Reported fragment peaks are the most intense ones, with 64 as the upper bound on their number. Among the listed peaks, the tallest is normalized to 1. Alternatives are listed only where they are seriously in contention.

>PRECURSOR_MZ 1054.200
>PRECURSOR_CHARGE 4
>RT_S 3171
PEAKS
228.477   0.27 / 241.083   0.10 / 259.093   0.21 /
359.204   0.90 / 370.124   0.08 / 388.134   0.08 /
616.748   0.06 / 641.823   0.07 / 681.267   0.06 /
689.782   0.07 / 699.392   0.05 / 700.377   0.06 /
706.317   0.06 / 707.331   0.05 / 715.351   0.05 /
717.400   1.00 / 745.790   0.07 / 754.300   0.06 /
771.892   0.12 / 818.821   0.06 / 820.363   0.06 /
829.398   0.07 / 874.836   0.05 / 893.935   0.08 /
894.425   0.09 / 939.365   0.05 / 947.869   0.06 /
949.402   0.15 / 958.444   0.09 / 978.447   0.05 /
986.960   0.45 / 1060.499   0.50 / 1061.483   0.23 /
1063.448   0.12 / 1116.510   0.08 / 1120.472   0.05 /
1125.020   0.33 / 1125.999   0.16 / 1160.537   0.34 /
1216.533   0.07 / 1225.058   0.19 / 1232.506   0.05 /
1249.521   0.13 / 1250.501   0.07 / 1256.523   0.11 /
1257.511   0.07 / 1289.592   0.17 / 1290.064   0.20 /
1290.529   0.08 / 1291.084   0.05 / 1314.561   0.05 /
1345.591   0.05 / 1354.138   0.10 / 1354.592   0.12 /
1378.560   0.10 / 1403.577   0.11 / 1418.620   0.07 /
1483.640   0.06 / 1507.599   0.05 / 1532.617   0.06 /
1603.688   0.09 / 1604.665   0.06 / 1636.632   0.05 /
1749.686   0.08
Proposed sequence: SSVM[Oxidation]RENENGEEEEEEAEFGEEDLFHQQGDPRTTSR
Certainty: secure, 99%
Molecular formula: C170H257N51O73S
Protein match: Lamin-B2 (LMNB2, Q03252)
Position in protein: 580-615
Protein's organism: Homo sapiens
Measured neutral mass: 4212.771 Da
Fragment matches: internal-EE-H2O at 241.08, internal-EE at 259.09, y6^2 at 359.20, internal-EEE-H2O at 370.12, internal-EEE at 388.13, b11-NH3^2 at 616.75, y11^2 at 641.82, b12-NH3^2 at 681.27, b12^2 at 689.78, y6-H2O at 699.39, y6-NH3 at 700.38, b6 at 706.32, y18^3 at 707.33, y12^2 at 715.35, y6 at 717.40, b13-NH3^2 at 745.79, b13^2 at 754.30, y13^2 at 771.89, b14^2 at 818.82, b7 at 820.36, y14^2 at 829.40, b15-NH3^2 at 874.84, y15^2 at 893.94, b16-NH3^2 at 939.37, b16^2 at 947.87, b8 at 949.40, y16^2 at 958.44, y17-NH3^2 at 978.45, y17^2 at 986.96, y18^2 at 1060.50, b9 at 1063.45, y19-NH3^2 at 1116.51, b10 at 1120.47, y19^2 at 1125.02, y20^2 at 1160.54, y21-NH3^2 at 1216.53, y21^2 at 1225.06, b11 at 1249.52, y22^2 at 1289.59, b12-CH4SO at 1314.56, y23-NH3^2 at 1345.59, b12 at 1378.56, y24^2 at 1418.62, b13 at 1507.60, b14 at 1636.63

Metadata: The sample was prepared from Homo sapiens. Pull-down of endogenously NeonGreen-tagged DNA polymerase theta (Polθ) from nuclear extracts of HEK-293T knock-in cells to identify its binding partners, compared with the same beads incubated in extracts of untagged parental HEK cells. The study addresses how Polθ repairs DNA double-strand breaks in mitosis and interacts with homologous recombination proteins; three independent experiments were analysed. Conditions of this sample: strain: HEK-293T; material: nuclear extract; extract: mNeonGreen-Trap immunoprecipitation. The protease used was trypsin. Note that the data were acquired on Orbitrap Exploris 480 with HCD fragmentation.